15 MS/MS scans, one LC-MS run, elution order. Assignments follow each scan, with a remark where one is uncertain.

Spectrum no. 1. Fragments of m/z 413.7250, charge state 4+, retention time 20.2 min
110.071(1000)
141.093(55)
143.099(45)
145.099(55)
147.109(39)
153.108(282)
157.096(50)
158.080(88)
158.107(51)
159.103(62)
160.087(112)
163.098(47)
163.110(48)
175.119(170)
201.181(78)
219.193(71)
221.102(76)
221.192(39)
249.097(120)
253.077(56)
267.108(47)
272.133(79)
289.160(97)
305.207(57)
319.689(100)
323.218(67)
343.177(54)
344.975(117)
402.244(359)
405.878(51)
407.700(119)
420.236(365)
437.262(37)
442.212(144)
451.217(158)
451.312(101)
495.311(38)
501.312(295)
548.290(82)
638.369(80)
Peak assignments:
y1 +R	175.119
y2 +N	289.160
y3 +I	402.244
y4 +V	501.312
y5 +H	638.369
y5^2	319.689
b1 +[+304.2054]-D	420.236
b2 +Q	548.290
b3^2 +H	343.177
b4^2 +E	407.700
b5^2 +S	451.217
y2-17	272.133
b5-18^2	442.212
HE-18 internal	249.097
HE internal	267.108
H immonium	110.071
Candidate peptides:
#1 [+304.2054]-DQHESIHVINR (prob. 0.99)
Modifications: an iTRAQ 8-plex tag on the N-terminus
Chemical formula: C63[13C]7H114N23[15N]O22
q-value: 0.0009
Protein match: Aminopeptidase (C7M84_014558, A0A423ST31)
Stretches of unproven order: none

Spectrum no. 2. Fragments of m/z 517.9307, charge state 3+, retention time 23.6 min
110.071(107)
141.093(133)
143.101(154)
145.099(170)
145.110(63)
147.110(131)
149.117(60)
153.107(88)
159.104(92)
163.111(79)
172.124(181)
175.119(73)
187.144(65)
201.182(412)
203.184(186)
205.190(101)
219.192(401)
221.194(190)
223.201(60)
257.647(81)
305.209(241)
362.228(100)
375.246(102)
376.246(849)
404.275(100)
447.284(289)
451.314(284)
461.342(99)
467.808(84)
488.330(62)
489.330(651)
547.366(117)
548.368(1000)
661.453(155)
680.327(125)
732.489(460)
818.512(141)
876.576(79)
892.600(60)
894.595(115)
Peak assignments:
y1 +K[+304.2054]	451.314
b1 +[+304.2054]-G	362.228
b4 +C[+57.0215]TG	680.327
Candidate peptides:
#1 [+304.2054]-GC[+57.0215]TGFNC[+57.0215]K[+304.2054] (prob. 0.90)
Modifications: an iTRAQ 8-plex tag on the N-terminus, carbamidomethylation on C2, carbamidomethylation on C7 and an iTRAQ 8-plex tag on K8
Chemical formula: C51[13C]14H106N18[15N]2O19S2
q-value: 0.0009
Protein match: Uncharacterized protein (C7M84_006141, A0A3R7PS80)
Stretches of unproven order: C2-G4, F5-C7

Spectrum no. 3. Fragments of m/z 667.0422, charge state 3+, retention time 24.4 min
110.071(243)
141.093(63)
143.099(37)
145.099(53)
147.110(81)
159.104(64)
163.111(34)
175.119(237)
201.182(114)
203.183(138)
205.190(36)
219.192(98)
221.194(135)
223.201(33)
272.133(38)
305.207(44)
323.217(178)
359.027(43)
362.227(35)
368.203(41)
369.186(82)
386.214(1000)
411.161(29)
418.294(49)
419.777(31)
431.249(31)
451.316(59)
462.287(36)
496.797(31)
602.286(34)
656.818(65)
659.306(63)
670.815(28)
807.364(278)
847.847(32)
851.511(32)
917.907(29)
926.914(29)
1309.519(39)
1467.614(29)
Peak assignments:
y1 +K[+304.2054]	451.316
y5	851.511
b1 +[+304.2054]-L	418.294
H immonium	110.071
Candidate peptides:
#1 [+304.2054]-LVGEGNHHAESIK[+304.2054] (prob. 0.90)
Modifications: an iTRAQ 8-plex tag on the N-terminus and an iTRAQ 8-plex tag on K13
Chemical formula: C73[13C]14H143N25[15N]2O26
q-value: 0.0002
Protein match: Spectrin alpha chain (C7M84_018870, A0A3R7LUE4)
Stretches of unproven order: V2-H8, A9-I12

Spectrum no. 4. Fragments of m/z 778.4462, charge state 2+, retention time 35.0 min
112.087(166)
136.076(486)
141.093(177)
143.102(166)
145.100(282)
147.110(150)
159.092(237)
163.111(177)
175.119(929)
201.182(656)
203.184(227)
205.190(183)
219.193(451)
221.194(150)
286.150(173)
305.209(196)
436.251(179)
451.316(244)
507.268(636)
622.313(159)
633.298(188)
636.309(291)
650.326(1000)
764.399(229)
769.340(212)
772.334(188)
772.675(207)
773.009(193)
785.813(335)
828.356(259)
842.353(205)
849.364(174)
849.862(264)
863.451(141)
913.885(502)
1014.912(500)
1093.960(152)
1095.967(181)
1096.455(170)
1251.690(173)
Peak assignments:
y1 +K[+304.2054]	451.316
b1 +[+304.2054]-M	436.251
b3 +AD	622.313
b6 +AAV	863.451
intact tag	305.209
Candidate peptides:
#1 [+304.2054]-MADAAVIEK[+304.2054] (prob. 0.90)
Modifications: an iTRAQ 8-plex tag on the N-terminus and an iTRAQ 8-plex tag on K9
Chemical formula: C54[13C]14H118N16[15N]2O20S
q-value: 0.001
Stretches of unproven order: A2-D3, A4-V6, I7-E8

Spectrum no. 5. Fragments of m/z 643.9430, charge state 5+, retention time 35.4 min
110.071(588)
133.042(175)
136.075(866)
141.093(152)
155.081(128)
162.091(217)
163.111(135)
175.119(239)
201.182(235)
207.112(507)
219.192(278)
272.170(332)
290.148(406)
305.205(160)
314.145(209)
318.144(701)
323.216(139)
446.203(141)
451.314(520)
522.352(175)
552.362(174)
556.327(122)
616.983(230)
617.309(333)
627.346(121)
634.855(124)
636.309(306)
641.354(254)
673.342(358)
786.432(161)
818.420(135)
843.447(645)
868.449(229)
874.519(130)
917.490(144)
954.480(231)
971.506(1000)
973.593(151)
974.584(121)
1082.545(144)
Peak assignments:
y1 +K[+304.2054]	451.314
y2 +T	552.362
y15^2	1082.545
b15^3	641.354
H immonium	110.071
C(cam) immonium	133.042
Y immonium	136.075
Candidate peptides:
#1 [+304.2054]-LAEHALLHGNHPVVEYC[+57.0215]YQQTK[+304.2054] (prob. 0.60)

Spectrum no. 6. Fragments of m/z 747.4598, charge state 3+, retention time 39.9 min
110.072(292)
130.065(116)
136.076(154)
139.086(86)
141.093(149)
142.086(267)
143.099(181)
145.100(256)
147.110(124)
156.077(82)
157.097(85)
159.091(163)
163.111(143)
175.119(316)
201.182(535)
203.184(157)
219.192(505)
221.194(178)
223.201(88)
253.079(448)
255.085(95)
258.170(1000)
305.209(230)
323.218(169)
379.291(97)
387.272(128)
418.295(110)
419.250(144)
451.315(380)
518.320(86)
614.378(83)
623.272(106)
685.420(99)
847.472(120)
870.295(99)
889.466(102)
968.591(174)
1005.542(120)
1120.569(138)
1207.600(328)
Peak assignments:
y1 +K[+304.2054]	451.315
b1 +[+304.2054]-N	419.250
b2 +V	518.320
b6	889.466
Candidate peptides:
#1 [+304.2054]-NVNEGALEILK[+304.2054]K[+304.2054] (prob. 0.90)
Modifications: an iTRAQ 8-plex tag on the N-terminus, an iTRAQ 8-plex tag on K11 and an iTRAQ 8-plex tag on K12
Chemical formula: C79[13C]21H174N25[15N]3O28
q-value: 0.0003
Stretches of unproven order: N3-A6, L7-K11

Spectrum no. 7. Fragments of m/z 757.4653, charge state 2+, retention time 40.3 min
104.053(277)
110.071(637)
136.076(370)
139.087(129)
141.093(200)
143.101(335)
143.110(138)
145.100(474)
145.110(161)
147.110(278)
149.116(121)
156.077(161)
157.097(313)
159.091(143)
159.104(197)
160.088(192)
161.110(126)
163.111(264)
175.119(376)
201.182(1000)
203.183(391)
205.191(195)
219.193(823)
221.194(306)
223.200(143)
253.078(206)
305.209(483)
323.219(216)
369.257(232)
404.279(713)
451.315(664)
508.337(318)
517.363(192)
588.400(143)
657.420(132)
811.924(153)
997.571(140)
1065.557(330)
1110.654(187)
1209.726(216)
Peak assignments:
y1 +K[+304.2054]	451.315
y2 +G	508.337
y7	997.571
y8 +I	1110.654
b1 +[+304.2054]-V	404.279
b2 +I	517.363
b3 +A	588.400
b4-18	657.420
M immonium	104.053
intact tag	305.209
Candidate peptides:
#1 [+304.2054]-VIASMTVGK[+304.2054] (prob. 0.98)
Modifications: an iTRAQ 8-plex tag on the N-terminus and an iTRAQ 8-plex tag on K9
Chemical formula: C53[13C]14H120N16[15N]2O18S
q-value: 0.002
Protein match: AP complex subunit beta (C7M84_024422, A0A3R7PTT3)
Stretches of unproven order: S4-V7

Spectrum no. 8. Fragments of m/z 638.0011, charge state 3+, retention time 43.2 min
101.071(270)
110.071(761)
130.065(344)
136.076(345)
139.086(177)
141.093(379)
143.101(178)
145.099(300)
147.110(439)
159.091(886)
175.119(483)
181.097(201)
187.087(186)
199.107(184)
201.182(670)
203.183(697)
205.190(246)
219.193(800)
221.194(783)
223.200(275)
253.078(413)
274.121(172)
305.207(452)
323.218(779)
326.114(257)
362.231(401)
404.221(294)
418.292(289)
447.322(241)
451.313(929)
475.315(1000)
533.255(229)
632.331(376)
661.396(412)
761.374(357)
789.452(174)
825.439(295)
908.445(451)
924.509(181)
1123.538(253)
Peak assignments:
y1 +R	175.119
y3 +QT	404.221
y4 +E	533.255
y5 +V	632.331
y6 +E	761.374
y7 +F	908.445
y9 +SQ	1123.538
b1 +[+304.2054]-G	362.231
b2 +L	475.315
b3 +W	661.396
b4 +Q	789.452
a2	447.322
Q immonium	101.071
W immonium	159.091
Candidate peptides:
#1 [+304.2054]-GLWQSQFEVEQTR (prob. 0.99)
Modifications: an iTRAQ 8-plex tag on the N-terminus
Chemical formula: C78[13C]7H130N23[15N]O26
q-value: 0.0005
Protein match: Serine proteinase inhibitor 6 (C7M84_023697, A0A3R7MQC8)
Stretches of unproven order: S5-Q6, Q11-T12

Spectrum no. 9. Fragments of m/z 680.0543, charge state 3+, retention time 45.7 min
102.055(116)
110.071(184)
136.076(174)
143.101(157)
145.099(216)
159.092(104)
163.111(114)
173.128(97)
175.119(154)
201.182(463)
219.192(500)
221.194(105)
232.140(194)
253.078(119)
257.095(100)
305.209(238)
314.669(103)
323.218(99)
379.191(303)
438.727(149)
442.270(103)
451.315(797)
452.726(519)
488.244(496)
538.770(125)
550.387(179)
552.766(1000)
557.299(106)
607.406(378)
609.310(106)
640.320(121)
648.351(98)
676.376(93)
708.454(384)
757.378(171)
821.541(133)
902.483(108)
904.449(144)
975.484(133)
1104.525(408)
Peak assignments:
y1 +K[+304.2054]	451.315
y2 +V	550.387
y3 +G	607.406
y4 +T	708.454
y5 +L	821.541
b1 +[+304.2054]-H	442.270
b2 +D	557.299
b3^2 +A	314.669
b4 +E	757.378
b4^2	379.191
b5 +F	904.449
b5^2	452.726
b6 +A	975.484
b6^2	488.244
b7 +E	1104.525
b7^2	552.766
b8^2 +I	609.310
E immonium	102.055
H immonium	110.071
Candidate peptides:
#1 [+304.2054]-HDAEFAEILTGVK[+304.2054] (prob. 0.99)
Modifications: an iTRAQ 8-plex tag on the N-terminus and an iTRAQ 8-plex tag on K13
Chemical formula: C78[13C]14H148N22[15N]2O27
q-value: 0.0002
Protein match: Apoptosis inhibitor (C7M84_000538, A0A3R7MEY7)
Stretches of unproven order: none

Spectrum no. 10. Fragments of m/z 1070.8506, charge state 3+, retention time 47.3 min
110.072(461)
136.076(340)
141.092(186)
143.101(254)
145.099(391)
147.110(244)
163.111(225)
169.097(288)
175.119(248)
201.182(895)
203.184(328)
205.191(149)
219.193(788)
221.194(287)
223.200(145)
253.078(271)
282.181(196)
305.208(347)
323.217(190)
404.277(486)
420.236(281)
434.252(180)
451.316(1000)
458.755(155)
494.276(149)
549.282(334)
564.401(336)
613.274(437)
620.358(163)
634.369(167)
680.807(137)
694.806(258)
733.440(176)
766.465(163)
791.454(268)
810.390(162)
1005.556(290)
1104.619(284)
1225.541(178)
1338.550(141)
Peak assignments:
y1 +K[+304.2054]	451.316
y2 +I	564.401
y4 +SD	766.465
b1 +[+304.2054]-E	434.252
b2 +D	549.282
b4 +FN	810.390
b7 +HYD	1225.541
b7^2	613.274
b8^2 +Y	694.806
y7-18	1104.619
H immonium	110.072
Y immonium	136.076
Candidate peptides:
#1 [+304.2054]-EDFNHYDYIFGMDHENISDIK[+304.2054] (prob. 0.90)
Modifications: an iTRAQ 8-plex tag on the N-terminus and an iTRAQ 8-plex tag on K21
Chemical formula: C130[13C]14H208N34[15N]2O45S
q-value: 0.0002
Protein match: Low molecular weight phosphotyrosine protein phosphatase (C7M84_015444, A0A3R7LWP6)
Stretches of unproven order: F3-N4, H5-D7, I9-I17, S18-D19

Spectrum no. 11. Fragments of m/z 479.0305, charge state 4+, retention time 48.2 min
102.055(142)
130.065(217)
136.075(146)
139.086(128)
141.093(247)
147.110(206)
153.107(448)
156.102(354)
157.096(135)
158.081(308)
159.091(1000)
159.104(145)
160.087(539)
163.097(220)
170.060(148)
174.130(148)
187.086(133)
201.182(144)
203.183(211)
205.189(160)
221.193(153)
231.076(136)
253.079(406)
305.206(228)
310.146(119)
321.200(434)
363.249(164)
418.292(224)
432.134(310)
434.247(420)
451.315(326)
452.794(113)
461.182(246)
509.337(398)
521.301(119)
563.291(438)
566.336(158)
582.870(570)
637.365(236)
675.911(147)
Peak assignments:
y1 +K[+304.2054]	451.315
y5^2	452.794
y6^2 +L	509.337
y7^2 +F	582.870
y8^2 +W	675.911
b1 +[+304.2054]-E	434.247
b2 +E	563.291
E immonium	102.055
W immonium	159.091
Candidate peptides:
#1 [+304.2054]-EEWFLRPLSK[+304.2054] (prob. 0.99)
Modifications: an iTRAQ 8-plex tag on the N-terminus and an iTRAQ 8-plex tag on K10
Chemical formula: C76[13C]14H141N21[15N]2O22
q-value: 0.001
Stretches of unproven order: R6-S9

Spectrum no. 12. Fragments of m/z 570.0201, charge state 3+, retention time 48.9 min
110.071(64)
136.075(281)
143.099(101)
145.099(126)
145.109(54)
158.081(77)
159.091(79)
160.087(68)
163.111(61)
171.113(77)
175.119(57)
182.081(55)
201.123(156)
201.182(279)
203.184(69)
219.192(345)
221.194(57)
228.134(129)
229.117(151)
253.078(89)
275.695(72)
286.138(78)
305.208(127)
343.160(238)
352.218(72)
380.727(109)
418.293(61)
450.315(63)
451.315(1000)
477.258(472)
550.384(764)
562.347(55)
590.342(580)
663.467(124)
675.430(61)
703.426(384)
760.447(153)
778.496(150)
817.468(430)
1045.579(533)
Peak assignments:
y1 +K[+304.2054]	451.315
y2 +V	550.384
y2^2	275.695
y3 +I	663.467
y4 +D	778.496
b2 +[+304.2054]-GD	477.258
b3 +L	590.342
b4 +I	703.426
b5 +G	760.447
b6 +G	817.468
b8 +LD	1045.579
a3	562.347
a4	675.430
IG internal	171.113
DL-28 internal	201.123
IGG internal	228.134
DL internal	229.117
GLD internal	286.138
GGLD internal	343.160
Candidate peptides:
#1 [+304.2054]-GDLIGGLDIVK[+304.2054] (prob. 0.99)
Modifications: an iTRAQ 8-plex tag on the N-terminus and an iTRAQ 8-plex tag on K11
Chemical formula: C63[13C]14H134N18[15N]2O22
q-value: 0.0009
Protein match: Glutaredoxin-3 (C7M84_002948, A0A3R7P8B4)
Stretches of unproven order: G1-D2

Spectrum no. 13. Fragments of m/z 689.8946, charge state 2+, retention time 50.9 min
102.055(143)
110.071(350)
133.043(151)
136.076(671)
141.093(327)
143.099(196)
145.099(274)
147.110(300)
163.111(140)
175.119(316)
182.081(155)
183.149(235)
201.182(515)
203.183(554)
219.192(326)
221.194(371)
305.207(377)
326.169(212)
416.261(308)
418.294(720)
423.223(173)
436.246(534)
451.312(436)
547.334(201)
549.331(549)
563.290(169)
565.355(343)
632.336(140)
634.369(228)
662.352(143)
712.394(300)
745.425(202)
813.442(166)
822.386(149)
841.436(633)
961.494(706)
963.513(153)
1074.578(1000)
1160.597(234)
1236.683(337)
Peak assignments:
y1 +R	175.119
y4 +ALG	416.261
y6 +SE	632.336
y7 +I	745.425
y9 +SE	961.494
b1 +[+304.2054]-L	418.294
b3 +SE	634.369
E immonium	102.055
Candidate peptides:
#1 [+304.2054]-LSEISEALGR (prob. 0.99)
Modifications: an iTRAQ 8-plex tag on the N-terminus
Chemical formula: C52[13C]7H103N16[15N]O20
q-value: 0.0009
Protein match: Putative ficolin-1 (C7M84_006107, A0A423TFU3)
Stretches of unproven order: S2-E3, S5-E6, A7-G9

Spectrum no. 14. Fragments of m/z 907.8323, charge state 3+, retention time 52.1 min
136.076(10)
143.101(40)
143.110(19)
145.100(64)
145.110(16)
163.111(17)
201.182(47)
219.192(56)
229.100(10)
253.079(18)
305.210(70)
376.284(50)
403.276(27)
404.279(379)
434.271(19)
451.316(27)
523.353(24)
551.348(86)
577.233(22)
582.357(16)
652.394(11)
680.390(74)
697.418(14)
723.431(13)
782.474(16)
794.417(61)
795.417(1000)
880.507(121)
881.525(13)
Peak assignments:
y1 +K[+304.2054]	451.316
y2 +M	582.357
y4 +TV	782.474
b1 +[+304.2054]-V	404.279
b6^2	434.271
a1	376.284
intact tag	305.210
Candidate peptides:
#1 [+304.2054]-VHAVVGVLSDDTDPMVTVMK[+304.2054] (prob. 0.90)
Modifications: an iTRAQ 8-plex tag on the N-terminus and an iTRAQ 8-plex tag on K20
Chemical formula: C105[13C]14H201N29[15N]2O36S2
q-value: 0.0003
Protein match: 26S protease regulatory subunit 4 (C7M84_023157, A0A3R7NCQ6)
Stretches of unproven order: H2-G6, V7-V16, T17-V18

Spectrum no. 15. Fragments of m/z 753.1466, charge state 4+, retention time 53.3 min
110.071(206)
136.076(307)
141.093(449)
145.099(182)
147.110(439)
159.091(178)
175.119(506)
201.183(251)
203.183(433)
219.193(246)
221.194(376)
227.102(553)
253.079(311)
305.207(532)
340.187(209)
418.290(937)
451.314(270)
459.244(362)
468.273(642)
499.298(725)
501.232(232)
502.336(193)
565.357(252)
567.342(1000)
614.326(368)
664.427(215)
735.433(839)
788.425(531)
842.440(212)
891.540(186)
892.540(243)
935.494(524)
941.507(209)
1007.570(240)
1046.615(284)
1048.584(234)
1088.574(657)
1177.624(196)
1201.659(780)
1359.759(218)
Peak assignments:
y1 +R	175.119
y4 +ITL	502.336
y7 +GND	788.425
y8 +F	935.494
y9 +I	1048.584
y10 +E	1177.624
b1 +[+304.2054]-Y	468.273
b2 +V	567.342
b4 +PA	735.433
y8-18^2	459.244
Y immonium	136.076
Candidate peptides:
#1 [+304.2054]-YVPAPGGQSSANSAAAVEIFGNDITLR (prob. 0.90)
Modifications: an iTRAQ 8-plex tag on the N-terminus
Chemical formula: C125[13C]7H209N36[15N]O43
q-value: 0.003
Protein match: Putative basement membrane-specific heparan sulfate proteoglycan core protein isoform X11 (C7M84_005268, A0A3R7SUV3)
Stretches of unproven order: P3-A4, P5-V17, G21-D23, I24-L26

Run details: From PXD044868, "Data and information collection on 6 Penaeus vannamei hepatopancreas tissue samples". The sample was sourced from Penaeus vannamei. Experimental condition: material: hepatopancreas; treatment: white spot syndrome virus infection; time: 12 h post infection. Digestion protease: trypsin. Acquisition instrument: Q Exactive HF.